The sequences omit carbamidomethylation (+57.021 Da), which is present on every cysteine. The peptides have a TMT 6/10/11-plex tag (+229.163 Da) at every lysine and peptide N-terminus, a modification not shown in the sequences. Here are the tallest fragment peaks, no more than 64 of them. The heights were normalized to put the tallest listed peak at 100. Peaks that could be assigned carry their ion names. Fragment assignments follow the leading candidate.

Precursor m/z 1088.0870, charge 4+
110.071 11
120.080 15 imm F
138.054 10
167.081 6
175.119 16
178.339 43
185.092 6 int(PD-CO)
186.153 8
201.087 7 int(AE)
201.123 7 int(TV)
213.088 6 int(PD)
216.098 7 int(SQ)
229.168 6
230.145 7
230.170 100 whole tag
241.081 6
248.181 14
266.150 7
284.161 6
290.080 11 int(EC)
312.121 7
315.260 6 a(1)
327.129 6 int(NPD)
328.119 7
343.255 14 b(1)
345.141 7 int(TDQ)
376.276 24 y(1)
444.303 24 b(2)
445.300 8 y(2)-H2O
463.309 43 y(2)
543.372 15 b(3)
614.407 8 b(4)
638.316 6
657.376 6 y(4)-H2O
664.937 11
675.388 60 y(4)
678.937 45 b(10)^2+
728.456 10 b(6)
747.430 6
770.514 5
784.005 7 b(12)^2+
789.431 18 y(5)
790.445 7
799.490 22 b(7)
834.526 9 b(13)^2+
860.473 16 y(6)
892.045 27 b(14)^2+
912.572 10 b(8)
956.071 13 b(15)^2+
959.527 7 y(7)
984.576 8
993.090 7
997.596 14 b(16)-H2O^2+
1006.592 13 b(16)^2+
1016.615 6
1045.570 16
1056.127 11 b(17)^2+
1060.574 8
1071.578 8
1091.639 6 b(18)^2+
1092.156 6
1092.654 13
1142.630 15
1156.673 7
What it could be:
#1 LTVAGGAISKPLTDQTVAESQEAVFECEVANPDSK, probability 90%
Formula: C180[13C]12H313N44[15N]3O64S
Mass error: +10.8 ppm
Explained intensity: 68%
Bond coverage: 21 of 34
From protein: Titin (TTN, Q8WZ42)
Position in protein: 2615-2649
Residues whose order the peaks leave open: S9-K10, P11-L12, E19-E28, P32-D33

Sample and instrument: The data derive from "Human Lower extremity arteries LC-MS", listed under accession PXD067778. The sample derives from Homo sapiens. Sample conditions: material: lower extremity artery. Peptides were produced with trypsin as the protease. Recorded with HCD fragmentation (instrument: TripleTOF 5600).